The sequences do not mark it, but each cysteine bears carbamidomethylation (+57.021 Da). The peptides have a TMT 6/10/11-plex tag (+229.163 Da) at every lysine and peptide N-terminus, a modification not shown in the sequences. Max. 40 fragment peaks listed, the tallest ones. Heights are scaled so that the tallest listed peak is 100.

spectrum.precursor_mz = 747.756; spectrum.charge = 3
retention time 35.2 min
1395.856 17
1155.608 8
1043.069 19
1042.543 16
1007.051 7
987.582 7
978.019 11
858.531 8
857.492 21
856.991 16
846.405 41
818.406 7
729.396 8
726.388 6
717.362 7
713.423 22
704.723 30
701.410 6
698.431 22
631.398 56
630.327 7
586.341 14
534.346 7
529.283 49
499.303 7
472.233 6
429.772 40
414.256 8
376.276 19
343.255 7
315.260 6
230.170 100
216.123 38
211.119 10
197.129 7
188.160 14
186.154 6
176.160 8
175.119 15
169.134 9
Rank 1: PSDTSEPVLVEARPGTK
Probability: 0.99
Modified residues: only the fixed ones
Share of listed intensity explained: 64%
Protein match: Myomesin 2 (Myom2, Q14BI5)
Residues: 898-914
Taxon: Mus musculus
Order taken from the database: P1-S2, P7-L9, A12-R13, G15-T16
Identified fragments:
| m/z | ion |
|---|---|
| 169.13 | internal PV-CO |
| 197.13 | internal PV |
| 230.17 | intact tag |
| 376.28 | y1 |
| 414.26 | b2 |
| 429.77 | y6++ |
| 529.28 | b3 |
| 534.35 | y3 |
| 630.33 | b4 |
| 631.40 | y4 |
| 698.43 | y11++ |
| 717.36 | b5 |
| 818.41 | a6 |
| 846.41 | b6 |
| 856.99 | y14++ |
| 857.49 | y14++ M+1 |
| 858.53 | y6 |
| 987.58 | y7 |
| 1155.61 | b9 |
| 1395.86 | y11 |

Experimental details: Organism(s): Mus musculus. The sample: strain: C57BL/6 background; material: tibialis anterior muscle; health: mixed: healthy and Duchenne muscular dystrophy models; time: 16 weeks of age; multiplexed genotypes: wild type, mdx, mdx52 (3 mice each); fraction: IEF fraction 60. Enzymatic digestion was performed using trypsin. Instrument: Q Exactive (fragmentation by HCD).